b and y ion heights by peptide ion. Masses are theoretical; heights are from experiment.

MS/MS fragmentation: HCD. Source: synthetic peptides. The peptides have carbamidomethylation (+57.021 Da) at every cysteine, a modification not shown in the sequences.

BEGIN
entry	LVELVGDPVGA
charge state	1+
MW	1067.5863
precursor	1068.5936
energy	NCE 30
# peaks
213.160	50 [b2]
246.145	3 [y3]
342.202	100 [b3]
343.198	73 [y4]
455.286	64 [b4]
458.225	10 [y5]
515.246	6 [y6]
554.355	15 [b5]
611.376	3 [b6]
614.314	8 [y7]
726.403	10 [b7]
727.398	4 [y8]
823.456	7 [b8]
856.441	3 [y9]
922.524	7 [b9]
END

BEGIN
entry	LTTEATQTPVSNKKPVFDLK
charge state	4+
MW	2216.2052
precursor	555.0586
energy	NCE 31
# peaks
147.113	11 [y1]
215.139	20 [b2]
260.197	42 [y2]
359.710	4 [y6²⁺]
375.224	3 [y3]
445.229	4 [b4]
457.938	14 [y12³⁺]
516.266	5 [b5]
522.292	6 [y4]
544.827	2 [y9²⁺]
588.343	14 [y10²⁺]
617.314	4 [b6]
621.361	1 [y5]
637.877	9 [y11²⁺]
668.365	1 [y18³⁺]
686.403	100 [y12²⁺]
718.413	25 [y6]
736.927	28 [y13²⁺]
745.373	3 [b7]
800.956	5 [y14²⁺]
846.508	6 [y7]
851.480	9 [y15²⁺]
886.999	15 [y16²⁺]
951.520	4 [y17²⁺]
974.603	2 [y8]
1088.646	2 [y9]
1175.678	5 [y10]
1371.799	3 [y12]
END

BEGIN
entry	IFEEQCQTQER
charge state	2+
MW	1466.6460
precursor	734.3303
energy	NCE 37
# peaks
175.119	57 [y1]
261.160	71 [b2]
304.162	28 [y2]
390.202	17 [b3]
411.182	1 [y6²⁺]
432.220	33 [y3]
475.211	1 [y7²⁺]
519.245	5 [b4]
533.268	64 [y4]
661.326	46 [y5]
821.357	100 [y6]
949.416	73 [y7]
1078.458	82 [y8]
1207.501	97 [y9]
1354.569	22 [y10]
END

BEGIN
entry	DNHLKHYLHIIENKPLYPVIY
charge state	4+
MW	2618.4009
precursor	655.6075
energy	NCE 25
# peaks
182.081	88 [y1]
295.165	20 [y2]
367.136	1 [b3]
480.220	1 [b4]
579.794	5 [b9²⁺]
636.336	11 [b10²⁺]
692.878	5 [b11²⁺]
710.381	11 [b17³⁺]
742.732	11 [b18³⁺]
757.399	3 [b12²⁺]
767.434	2 [y6]
775.755	100 [b19³⁺]
813.450	56 [b20³⁺]
878.468	1 [b14²⁺]
983.536	2 [b16²⁺]
1065.068	5 [b17²⁺]
1163.129	4 [b19²⁺]
END

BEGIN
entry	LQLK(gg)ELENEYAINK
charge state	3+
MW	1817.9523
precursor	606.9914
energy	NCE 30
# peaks
147.113	11 [y1]
242.150	100 [b2]
261.156	71 [y2]
304.674	2 [y5²⁺]
355.234	14 [b3]
374.240	32 [y3]
420.253	3 [b6²⁺]
426.217	3 [y7²⁺]
445.277	58 [y4]
484.774	3 [b7²⁺]
541.796	3 [b8²⁺]
597.372	5 [b4]
606.317	3 [b9²⁺]
608.340	72 [y5]
726.414	14 [b5]
732.870	27 [y11²⁺]
737.383	34 [y6]
789.412	41 [y12²⁺]
836.931	3 [b13²⁺]
851.426	57 [y7]
853.441	7 [y13²⁺]
968.541	9 [b7]
980.468	28 [y8]
1093.552	20 [y9]
1222.595	23 [y10]
END

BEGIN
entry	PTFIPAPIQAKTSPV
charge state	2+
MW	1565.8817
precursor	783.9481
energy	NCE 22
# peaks
199.108	8 [b2]
215.139	29 [y2]
346.176	62 [b3]
459.260	100 [b4]
554.822	12 [y11²⁺]
611.364	4 [y12²⁺]
627.350	12 [b6]
676.882	12 [b13²⁺]
940.546	12 [y9]
1108.636	92 [y11]
1352.757	8 [b13]
END

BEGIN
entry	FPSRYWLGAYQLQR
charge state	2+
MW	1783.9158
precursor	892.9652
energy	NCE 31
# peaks
175.119	100 [y1]
245.128	10 [b2]
303.178	16 [y2]
416.262	15 [y3]
488.262	44 [b4]
504.259	5 [b8²⁺]
544.320	7 [y4]
621.309	7 [b10²⁺]
651.325	10 [b5]
685.338	13 [b11²⁺]
707.383	22 [y5]
727.389	11 [y11²⁺]
770.905	14 [y12²⁺]
778.421	12 [y6]
805.909	9 [b13²⁺]
819.431	22 [y13²⁺]
835.442	76 [y7]
837.404	47 [b6]
948.526	48 [y8]
950.488	29 [b7]
1007.510	9 [b8]
1078.547	28 [b9]
1134.605	57 [y9]
1241.610	23 [b10]
1297.669	67 [y10]
1369.669	24 [b11]
1482.753	23 [b12]
1610.811	30 [b13]
END

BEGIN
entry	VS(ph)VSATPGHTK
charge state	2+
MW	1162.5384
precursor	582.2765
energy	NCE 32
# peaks
147.113	6 [y1]
248.160	10 [y2]
267.074	9 [b2]
385.219	9 [y3]
399.709	6 [y8²⁺]
442.241	4 [y4]
539.294	100 [y5]
640.341	37 [y6]
711.378	29 [y7]
798.410	83 [y8]
897.479	12 [y9]
END

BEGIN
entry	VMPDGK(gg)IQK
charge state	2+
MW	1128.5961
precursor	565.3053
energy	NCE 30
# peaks
147.113	4 [y1]
231.116	8 [b2]
275.171	1 [y2]
388.255	1 [y3]
450.251	100 [y7²⁺]
515.771	7 [y8²⁺]
687.415	8 [y5]
802.442	9 [y6]
899.495	48 [y7]
END

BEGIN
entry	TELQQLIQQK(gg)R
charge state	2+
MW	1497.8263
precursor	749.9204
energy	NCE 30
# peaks
175.119	19 [y1]
231.098	78 [b2]
344.182	25 [b3]
417.257	18 [y2]
450.275	1 [y6²⁺]
472.240	18 [b4]
514.304	4 [y7²⁺]
545.315	35 [y3]
578.333	8 [y8²⁺]
600.299	19 [b5]
634.875	21 [y9²⁺]
673.374	99 [y4]
699.397	2 [y10²⁺]
713.383	20 [b6]
786.458	100 [y5]
826.467	6 [b7]
899.542	74 [y6]
954.525	1 [b8]
1027.601	83 [y7]
1082.584	1 [b9]
1155.659	33 [y8]
1268.743	12 [y9]
END

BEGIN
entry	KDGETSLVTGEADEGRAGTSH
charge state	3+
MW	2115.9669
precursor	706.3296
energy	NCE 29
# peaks
156.077	100 [y1]
243.109	25 [y2]
244.129	17 [b2]
343.172	17 [y7²⁺]
407.694	42 [y8²⁺]
430.193	8 [b4]
465.207	8 [y9²⁺]
500.726	25 [y10²⁺]
593.758	25 [y12²⁺]
618.273	17 [b6]
644.282	58 [y13²⁺]
685.338	33 [y7]
693.816	33 [y14²⁺]
731.357	50 [b7]
750.358	17 [y15²⁺]
793.874	17 [y16²⁺]
814.380	17 [y8]
830.425	33 [b8]
844.398	25 [y17²⁺]
929.407	33 [y9]
931.473	8 [b9]
937.430	17 [y19²⁺]
937.940	25 [b19²⁺]
981.456	42 [b20²⁺]
994.943	25 [y20²⁺]
1000.444	25 [y10]
1186.508	17 [y12]
1287.556	17 [y13]
END

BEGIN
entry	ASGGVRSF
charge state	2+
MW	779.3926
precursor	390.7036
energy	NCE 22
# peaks
159.076	33 [b2]
166.086	2 [y1]
253.118	2 [y2]
273.119	2 [b4]
311.669	6 [y6²⁺]
355.185	23 [y7²⁺]
409.219	8 [y3]
508.288	6 [y4]
528.289	1 [b6]
565.309	15 [y5]
615.321	1 [b7]
622.331	100 [y6]
709.363	24 [y7]
END

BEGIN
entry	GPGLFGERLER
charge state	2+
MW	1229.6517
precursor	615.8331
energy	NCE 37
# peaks
155.081	50 [b2]
175.119	98 [y1]
212.103	100 [b3]
304.162	7 [y2]
325.187	17 [b4]
380.209	4 [y6²⁺]
417.246	15 [y3]
453.743	9 [y7²⁺]
472.255	5 [b5]
510.285	9 [y8²⁺]
529.277	1 [b6]
538.796	11 [y9²⁺]
573.347	9 [y4]
587.322	20 [y10²⁺]
759.411	11 [y6]
814.421	10 [b8]
906.479	15 [y7]
927.505	4 [b9]
1019.563	2 [y8]
1056.547	30 [b10]
1076.585	6 [y9]
END

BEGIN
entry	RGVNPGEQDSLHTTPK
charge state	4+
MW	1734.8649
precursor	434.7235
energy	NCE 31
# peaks
147.113	13 [y1]
214.130	10 [b2]
244.166	28 [y2]
292.164	6 [y5²⁺]
313.198	22 [b3]
345.213	6 [y3]
392.222	4 [y7²⁺]
427.241	100 [b4]
437.218	15 [y12³⁺]
446.261	9 [y4]
449.735	2 [y8²⁺]
513.764	2 [y9²⁺]
578.286	4 [y10²⁺]
581.315	6 [b6]
583.320	14 [y5]
606.796	10 [y11²⁺]
655.323	5 [y12²⁺]
696.404	4 [y6]
783.436	5 [y7]
898.463	9 [y8]
1026.521	3 [y9]
END